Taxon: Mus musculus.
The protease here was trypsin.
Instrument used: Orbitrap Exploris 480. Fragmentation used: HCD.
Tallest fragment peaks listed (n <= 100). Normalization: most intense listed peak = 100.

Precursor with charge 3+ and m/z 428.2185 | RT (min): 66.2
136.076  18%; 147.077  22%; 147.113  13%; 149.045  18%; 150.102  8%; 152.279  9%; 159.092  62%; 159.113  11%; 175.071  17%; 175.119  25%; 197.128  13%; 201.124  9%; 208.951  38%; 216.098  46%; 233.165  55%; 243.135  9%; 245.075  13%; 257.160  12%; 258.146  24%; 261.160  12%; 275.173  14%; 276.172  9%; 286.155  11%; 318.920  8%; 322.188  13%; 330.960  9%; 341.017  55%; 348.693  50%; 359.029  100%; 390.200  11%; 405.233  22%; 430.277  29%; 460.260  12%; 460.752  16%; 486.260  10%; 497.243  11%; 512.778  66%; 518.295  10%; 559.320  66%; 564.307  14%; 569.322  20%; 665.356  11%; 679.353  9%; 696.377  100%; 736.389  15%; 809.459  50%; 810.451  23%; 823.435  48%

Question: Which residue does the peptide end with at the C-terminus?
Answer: K = lysine.

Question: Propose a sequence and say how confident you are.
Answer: SSVWSAFKDQK
How sure: 99%

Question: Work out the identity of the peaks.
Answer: a2+ at 147.077, y1+ at 147.113, imm W at 159.092, b2+ at 175.071, y2-H2O+ at 257.160, y2-NH3+ at 258.146, y2+ at 275.173, y3+ at 390.200, y4+ at 518.295, y5+ at 665.356, y6+ at 736.389, y7+ at 823.435
Likely interfering peptide: FLSQIHEAALR/3 at m/z 428.91, with y1+ at 175.119, b2+ at 261.160, y4+ at 430.277, y5+ at 559.320, y6+ at 696.377, y7+ at 809.459